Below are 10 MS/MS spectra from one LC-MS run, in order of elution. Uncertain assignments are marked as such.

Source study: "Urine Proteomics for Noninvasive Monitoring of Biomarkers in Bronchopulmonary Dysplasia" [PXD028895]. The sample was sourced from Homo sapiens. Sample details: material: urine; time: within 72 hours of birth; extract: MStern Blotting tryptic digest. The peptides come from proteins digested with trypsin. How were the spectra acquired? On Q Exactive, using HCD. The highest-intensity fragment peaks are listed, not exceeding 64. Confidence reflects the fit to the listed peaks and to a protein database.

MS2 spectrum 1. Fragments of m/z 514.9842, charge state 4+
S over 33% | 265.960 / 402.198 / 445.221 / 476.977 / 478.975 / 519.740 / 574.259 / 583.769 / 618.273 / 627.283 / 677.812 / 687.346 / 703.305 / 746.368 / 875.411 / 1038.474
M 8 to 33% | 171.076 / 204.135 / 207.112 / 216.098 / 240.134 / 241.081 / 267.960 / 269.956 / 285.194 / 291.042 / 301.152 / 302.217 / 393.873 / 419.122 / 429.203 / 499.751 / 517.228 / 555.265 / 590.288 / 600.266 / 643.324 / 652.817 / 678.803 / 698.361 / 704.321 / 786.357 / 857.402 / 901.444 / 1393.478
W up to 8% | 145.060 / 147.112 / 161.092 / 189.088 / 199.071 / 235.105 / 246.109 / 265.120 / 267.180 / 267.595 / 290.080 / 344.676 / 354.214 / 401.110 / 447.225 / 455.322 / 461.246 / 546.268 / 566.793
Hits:
* KGVC[+57.0215]EETSGAYEKTDTD[-18.0106]GK | moderate, 75%
* KGVC[+57.0215]EETSGAYEKTDT[-18.0106]DGK | very low, 10%
Measured neutral mass: 2055.908 Da
Marked peaks (first sequence): 145.060 is int. SG, 147.112 is y1, 161.092 is int. TS-CO, 171.076 is int. TD[-18.0106]-CO, 189.088 is int. TS, 199.071 is int. TD[-18.0106], 204.135 is y2, 216.098 is int. SGA, 246.109 is int. TSG, 267.180 is b3-H2O, 285.194 is b3, 290.080 is int. C[+57.0215]E, 301.152 is y3, 401.110 is int. C[+57.0215]EE-H2O, 402.198 is y4, 419.122 is int. C[+57.0215]EE, 429.203 is y8-H2O 2+, 445.221 is b4, 517.228 is y5, 519.740 is y9 2+, 546.268 is a5, 555.265 is y10 2+, 574.259 is b5, 583.769 is y11 2+, 600.266 is y6-H2O, 618.273 is y6, 627.283 is y12 2+, 677.812 is y13 2+, 703.305 is b6, 746.368 is y7, 786.357 is b7-H2O, 857.402 is y8-H2O, 875.411 is y8, 1038.474 is y9

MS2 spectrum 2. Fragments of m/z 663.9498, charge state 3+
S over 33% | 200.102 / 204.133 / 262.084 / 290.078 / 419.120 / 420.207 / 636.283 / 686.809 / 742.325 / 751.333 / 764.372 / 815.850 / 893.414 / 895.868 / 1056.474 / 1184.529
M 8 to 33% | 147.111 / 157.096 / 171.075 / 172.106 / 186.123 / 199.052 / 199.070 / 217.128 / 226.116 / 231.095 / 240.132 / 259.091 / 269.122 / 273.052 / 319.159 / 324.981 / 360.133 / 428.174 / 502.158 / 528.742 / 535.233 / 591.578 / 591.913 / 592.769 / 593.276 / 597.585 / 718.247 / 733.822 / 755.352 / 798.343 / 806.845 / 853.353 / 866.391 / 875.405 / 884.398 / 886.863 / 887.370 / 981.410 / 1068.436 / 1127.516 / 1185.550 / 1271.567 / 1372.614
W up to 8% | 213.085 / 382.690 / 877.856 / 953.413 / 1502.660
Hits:
* [+43.0058]-GVC[+57.0215]EETSGAYEKTDTDGK | moderate, 70%
Measured neutral mass: 1988.828 Da
Marked peaks: 147.111 is y1, 172.106 is a2, 186.123 is y2-H2O, 200.102 is b2, 204.133 is y2, 213.085 is int. ET-H2O, 231.095 is int. ET, 259.091 is int. EE, 262.084 is int. C[+57.0215]E-CO, 290.078 is int. C[+57.0215]E, 319.159 is y3, 360.133 is b3, 382.690 is y7 2+, 419.120 is int. C[+57.0215]EE, 420.207 is y4, 528.742 is y9 2+, 535.233 is y5, 592.769 is y11 2+, 593.276 is y11 2+ M+1, 636.283 is y6, 686.809 is y13 2+, 742.325 is y14-H2O 2+, 751.333 is y14 2+, 764.372 is y7, 806.845 is y15-H2O 2+, 815.850 is y15 2+, 875.405 is y8-H2O, 886.863 is y16-H2O 2+, 887.370 is y16-H2O 2+ M+1, 893.414 is y8, 895.868 is y16 2+, 1056.474 is y9, 1127.516 is y10, 1184.529 is y11, 1271.567 is y12, 1372.614 is y13

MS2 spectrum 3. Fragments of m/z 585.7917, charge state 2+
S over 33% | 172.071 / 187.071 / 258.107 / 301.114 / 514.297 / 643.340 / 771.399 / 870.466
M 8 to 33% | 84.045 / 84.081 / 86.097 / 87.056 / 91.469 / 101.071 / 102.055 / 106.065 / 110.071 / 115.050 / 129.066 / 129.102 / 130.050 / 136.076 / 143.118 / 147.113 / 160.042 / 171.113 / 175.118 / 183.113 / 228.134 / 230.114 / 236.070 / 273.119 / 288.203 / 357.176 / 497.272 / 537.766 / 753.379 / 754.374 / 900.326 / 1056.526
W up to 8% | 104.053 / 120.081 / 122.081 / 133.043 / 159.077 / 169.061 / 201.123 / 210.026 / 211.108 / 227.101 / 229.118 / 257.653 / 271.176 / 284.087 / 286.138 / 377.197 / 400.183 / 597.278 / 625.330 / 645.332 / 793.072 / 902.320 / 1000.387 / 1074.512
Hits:
* [+43.0058]-AGEVQEPELR | high, 90%
Measured neutral mass: 1169.569 Da | Residues the ladder does not order: P7-E8
Marked peaks: 84.045 is imm E-H2O, 86.097 is imm L/I, 87.056 is a1, 101.071 is imm Q, 102.055 is imm E, 115.050 is b1, 159.077 is int. GE-CO, 169.061 is int. GE-H2O, 172.071 is b2, 175.118 is y1, 187.071 is int. GE, 201.123 is int. EV-CO, 211.108 is int. EV-H2O, 227.101 is int. EP, 228.134 is int. VQ, 229.118 is int. EV, 230.114 is int. QE-CO, 258.107 is int. QE, 271.176 is y2-NH3, 273.119 is a3, 286.138 is int. GEV, 288.203 is y2, 301.114 is b3, 357.176 is int. EVQ, 377.197 is y6-H2O 2+, 400.183 is b4, 497.272 is y4-NH3, 514.297 is y4, 625.330 is y5-H2O, 643.340 is y5, 754.374 is y6-NH3, 771.399 is y6, 870.466 is y7, 1056.526 is y9

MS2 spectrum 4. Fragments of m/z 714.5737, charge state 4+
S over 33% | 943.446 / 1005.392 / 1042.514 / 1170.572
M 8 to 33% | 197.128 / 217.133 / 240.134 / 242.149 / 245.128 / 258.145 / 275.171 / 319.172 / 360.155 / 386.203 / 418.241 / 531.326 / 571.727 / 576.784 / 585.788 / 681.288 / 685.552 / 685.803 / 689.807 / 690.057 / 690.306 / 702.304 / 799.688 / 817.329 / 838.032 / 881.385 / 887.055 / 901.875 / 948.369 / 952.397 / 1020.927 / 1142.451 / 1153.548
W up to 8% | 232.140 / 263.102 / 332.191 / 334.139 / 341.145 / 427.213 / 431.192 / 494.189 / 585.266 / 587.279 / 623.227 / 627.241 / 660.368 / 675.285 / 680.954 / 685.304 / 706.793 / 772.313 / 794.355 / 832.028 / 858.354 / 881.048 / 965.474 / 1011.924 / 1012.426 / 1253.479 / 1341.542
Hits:
* VPFDAATLHTSTAMAAQHGMDDD[-18.0106]GTGQK | low, 55%
* VPFDAATLHTSTAMAAQHGMDDDGT[-18.0106]GQK | very low, 15%
* VPFDAATLHTSTAMAAQHGMDD[-18.0106]DGTGQK | very low, 10%
Measured neutral mass: 2854.266 Da
Marked peaks (first sequence): 197.128 is b2, 258.145 is y2-NH3, 275.171 is y2, 332.191 is y3, 334.139 is int. FDA, 360.155 is int. PFD, 431.192 is int. PFDA, 494.189 is y10-H2O 2+, 571.727 is y11 2+, 587.279 is y6, 627.241 is y12-NH3 2+, 680.954 is y20 3+, 681.288 is y20 3+ M+1, 689.807 is y27 4+, 690.057 is y27 4+ M+1, 690.306 is y27 4+ M+2, 702.304 is y7, 706.793 is y14 2+, 772.313 is y15 2+, 799.688 is y24 3+, 817.329 is y8, 838.032 is y25 3+, 858.354 is y17 2+, 887.055 is y26 3+, 901.875 is y18 2+, 948.369 is y9, 952.397 is y19 2+, 1005.392 is y10, 1011.924 is y20-H2O 2+, 1012.426 is y20-NH3 2+, 1020.927 is y20 2+, 1142.451 is y11, 1253.479 is y12-NH3, 1341.542 is y13

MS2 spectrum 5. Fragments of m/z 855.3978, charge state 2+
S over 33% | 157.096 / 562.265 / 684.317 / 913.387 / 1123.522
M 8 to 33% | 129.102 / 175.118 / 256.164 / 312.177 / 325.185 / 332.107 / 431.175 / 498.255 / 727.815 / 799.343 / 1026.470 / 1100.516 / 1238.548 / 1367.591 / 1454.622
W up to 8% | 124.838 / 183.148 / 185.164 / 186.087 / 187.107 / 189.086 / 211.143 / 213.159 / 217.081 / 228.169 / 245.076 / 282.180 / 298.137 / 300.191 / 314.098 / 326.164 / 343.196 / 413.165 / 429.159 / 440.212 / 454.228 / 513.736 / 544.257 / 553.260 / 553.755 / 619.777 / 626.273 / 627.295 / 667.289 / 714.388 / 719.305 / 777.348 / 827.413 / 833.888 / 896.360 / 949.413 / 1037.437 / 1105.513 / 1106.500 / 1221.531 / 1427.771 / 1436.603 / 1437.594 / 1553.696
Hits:
* [+43.0058]-LVSEDPINDGEWHR | high, 85%
Measured neutral mass: 1708.781 Da | Residues the ladder does not order: none
Marked peaks: 129.102 is a1, 157.096 is b1, 175.118 is y1, 183.148 is int. PI-CO, 187.107 is int. VS, 189.086 is int. SE-CO, 211.143 is int. PI, 217.081 is int. SE, 228.169 is a2, 245.076 is int. ED, 256.164 is b2, 312.177 is y2, 314.098 is int. SED-H2O, 325.185 is b3-H2O, 332.107 is int. SED, 343.196 is b3, 429.159 is int. SEDP, 431.175 is int. VSED, 440.212 is int. DPIN, 454.228 is b4-H2O, 498.255 is y3, 513.736 is y8 2+, 553.260 is y9-H2O 2+, 553.755 is y9-NH3 2+, 562.265 is y9 2+, 619.777 is y10 2+, 626.273 is int. PINDGE, 627.295 is y4, 667.289 is y5-NH3, 684.317 is b6, 719.305 is y12-NH3 2+, 727.815 is y12 2+, 777.348 is y13 2+, 799.343 is y6, 896.360 is y7-NH3, 913.387 is y7, 1026.470 is b9, 1105.513 is y9-H2O, 1106.500 is y9-NH3, 1123.522 is y9, 1221.531 is y10-NH3, 1238.548 is y10, 1367.591 is y11, 1436.603 is y12-H2O, 1437.594 is y12-NH3, 1454.622 is y12, 1553.696 is y13

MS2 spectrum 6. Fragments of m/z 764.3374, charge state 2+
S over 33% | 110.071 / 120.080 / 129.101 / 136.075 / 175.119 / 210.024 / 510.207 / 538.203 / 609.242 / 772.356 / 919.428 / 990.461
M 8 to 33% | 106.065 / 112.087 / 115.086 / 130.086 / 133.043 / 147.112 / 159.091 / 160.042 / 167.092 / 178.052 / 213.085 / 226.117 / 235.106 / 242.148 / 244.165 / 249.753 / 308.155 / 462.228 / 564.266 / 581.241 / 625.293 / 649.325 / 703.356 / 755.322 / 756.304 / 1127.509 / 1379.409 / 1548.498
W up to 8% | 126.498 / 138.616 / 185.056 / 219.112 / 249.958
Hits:
* C[+39.9949]ISGHAFFYTGER | moderate, 70%
Measured neutral mass: 1526.660 Da
Marked peaks: 110.071 is imm H, 112.087 is imm R-NH3, 120.080 is imm F, 136.075 is imm Y, 175.119 is y1, 219.112 is int. AF, 462.228 is y4, 510.207 is a5, 538.203 is b5, 564.266 is y9 2+, 609.242 is b6, 625.293 is y5, 755.322 is precursor-H2O 2+, 756.304 is b7, 772.356 is y6, 919.428 is y7, 990.461 is y8, 1127.509 is y9

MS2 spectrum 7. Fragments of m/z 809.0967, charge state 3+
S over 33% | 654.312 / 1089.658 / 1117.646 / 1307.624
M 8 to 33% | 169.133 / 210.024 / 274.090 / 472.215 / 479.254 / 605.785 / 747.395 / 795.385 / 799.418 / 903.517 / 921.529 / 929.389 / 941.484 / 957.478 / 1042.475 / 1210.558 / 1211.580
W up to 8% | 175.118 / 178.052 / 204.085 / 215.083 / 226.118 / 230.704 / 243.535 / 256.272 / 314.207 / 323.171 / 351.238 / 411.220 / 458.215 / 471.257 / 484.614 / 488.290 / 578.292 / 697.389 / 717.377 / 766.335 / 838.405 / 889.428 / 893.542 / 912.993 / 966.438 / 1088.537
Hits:
* WRLPPLGTPVPPALYC[+57.0215]QATMR selected as M+1 | high, 90%
Measured neutral mass: 2424.268 Da (M+1 peak) | Residues the ladder does not order: W1-T8, P9-V10, P12-A13, C16-M20
Marked peaks: 175.118 is y1, 605.785 is y10 2+, 654.312 is y11 2+, 766.335 is y6, 903.517 is b8-H2O, 921.529 is b8, 929.389 is y7, 1042.475 is y8, 1089.658 is a10, 1117.646 is b10, 1210.558 is y10, 1307.624 is y11

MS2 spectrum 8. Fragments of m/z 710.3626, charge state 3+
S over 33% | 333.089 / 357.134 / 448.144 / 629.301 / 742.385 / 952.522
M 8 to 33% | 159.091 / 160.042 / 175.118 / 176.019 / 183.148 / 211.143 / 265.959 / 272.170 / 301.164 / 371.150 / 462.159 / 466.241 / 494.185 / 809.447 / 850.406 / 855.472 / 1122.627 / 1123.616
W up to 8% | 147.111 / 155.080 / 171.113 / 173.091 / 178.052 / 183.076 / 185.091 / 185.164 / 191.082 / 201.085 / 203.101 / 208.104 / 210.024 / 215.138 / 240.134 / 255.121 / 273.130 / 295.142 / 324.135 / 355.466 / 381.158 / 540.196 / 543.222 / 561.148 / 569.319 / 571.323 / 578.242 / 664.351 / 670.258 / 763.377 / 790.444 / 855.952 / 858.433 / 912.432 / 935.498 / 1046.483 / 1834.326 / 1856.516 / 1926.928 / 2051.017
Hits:
* EAETFNSQVGLPILYFSGR selected as M+1 | very high, 98%
Measured neutral mass: 2128.066 Da (M+1 peak) | Residues the ladder does not order: E1-A2, E3-F5, N6-V9, G10-L11, F16-G18
Marked peaks: 173.091 is a2, 175.118 is y1, 183.076 is b2-H2O, 201.085 is b2, 301.164 is y3-H2O, 466.241 is y4, 578.242 is b5, 629.301 is y5, 742.385 is y6, 855.472 is y7, 935.498 is y8-NH3, 952.522 is y8, 1122.627 is y10

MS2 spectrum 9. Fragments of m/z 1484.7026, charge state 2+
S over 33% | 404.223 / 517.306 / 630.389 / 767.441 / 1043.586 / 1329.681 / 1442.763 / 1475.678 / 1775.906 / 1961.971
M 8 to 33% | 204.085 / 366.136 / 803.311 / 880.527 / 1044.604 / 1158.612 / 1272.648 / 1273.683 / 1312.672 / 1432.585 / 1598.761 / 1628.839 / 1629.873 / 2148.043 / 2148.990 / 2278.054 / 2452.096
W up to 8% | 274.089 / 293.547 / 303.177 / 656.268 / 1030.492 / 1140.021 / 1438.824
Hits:
* GFGSLNDEGEGEFWLGNDYLHLLTQR selected as M+1 | very high, 98%
Measured neutral mass: 2967.391 Da (M+1 peak) | Residues the ladder does not order: G1-E8, G9-E10, G11-E12, Q25-R26
Marked peaks: 303.177 is y2, 404.223 is y3, 517.306 is y4, 630.389 is y5, 767.441 is y6, 803.311 is b8-NH3, 880.527 is y7, 1043.586 is y8, 1158.612 is y9, 1272.648 is y10, 1312.672 is y11-NH3, 1329.681 is y11, 1442.763 is y12, 1475.678 is precursor-NH3 2+, 1628.839 is y13, 1775.906 is y14, 1961.971 is y16, 2148.043 is y18

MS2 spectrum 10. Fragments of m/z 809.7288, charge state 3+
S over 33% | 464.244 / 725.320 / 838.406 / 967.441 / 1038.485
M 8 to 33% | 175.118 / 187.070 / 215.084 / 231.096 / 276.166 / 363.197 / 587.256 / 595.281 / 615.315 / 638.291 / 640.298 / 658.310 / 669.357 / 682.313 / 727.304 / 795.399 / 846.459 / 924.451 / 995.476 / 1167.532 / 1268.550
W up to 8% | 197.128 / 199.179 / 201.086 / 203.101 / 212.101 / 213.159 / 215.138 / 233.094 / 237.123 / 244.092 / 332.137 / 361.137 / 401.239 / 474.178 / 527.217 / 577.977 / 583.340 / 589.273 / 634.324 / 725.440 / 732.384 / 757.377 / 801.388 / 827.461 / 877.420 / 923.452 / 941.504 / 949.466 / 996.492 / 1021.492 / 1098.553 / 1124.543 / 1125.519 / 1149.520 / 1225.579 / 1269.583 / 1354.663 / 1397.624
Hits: unidentified
Measured neutral mass: 2426.165 Da